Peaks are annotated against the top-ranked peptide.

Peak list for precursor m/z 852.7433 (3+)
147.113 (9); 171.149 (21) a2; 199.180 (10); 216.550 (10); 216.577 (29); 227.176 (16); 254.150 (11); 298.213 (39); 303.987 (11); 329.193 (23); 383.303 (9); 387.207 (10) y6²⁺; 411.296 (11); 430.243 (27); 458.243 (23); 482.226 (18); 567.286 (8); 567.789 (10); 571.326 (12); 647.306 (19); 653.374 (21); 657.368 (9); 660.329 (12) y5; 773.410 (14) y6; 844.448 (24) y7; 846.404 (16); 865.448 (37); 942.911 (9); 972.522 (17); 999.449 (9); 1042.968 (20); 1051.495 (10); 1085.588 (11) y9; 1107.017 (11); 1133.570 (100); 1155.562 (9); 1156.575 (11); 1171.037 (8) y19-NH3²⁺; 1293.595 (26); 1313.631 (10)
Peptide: VVQEENQHMQM[+15.9949]TIQALQDELR [55%]; or VVQEENQHM[+15.9949]QMTIQALQDELR [35%]
Source protein: ELKS/RAB6-interacting/CAST family member 1 (ERC1, A0A3Q1NKD1)
Precursor neutral mass: 2555.208 Da

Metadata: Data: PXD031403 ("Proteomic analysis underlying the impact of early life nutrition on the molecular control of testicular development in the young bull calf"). The biological material was derived from Bos taurus. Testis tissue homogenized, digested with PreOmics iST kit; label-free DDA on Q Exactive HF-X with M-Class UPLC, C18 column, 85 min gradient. Sample details: material: testes parenchyma. Enzyme: trypsin. Fragmentation type: HCD.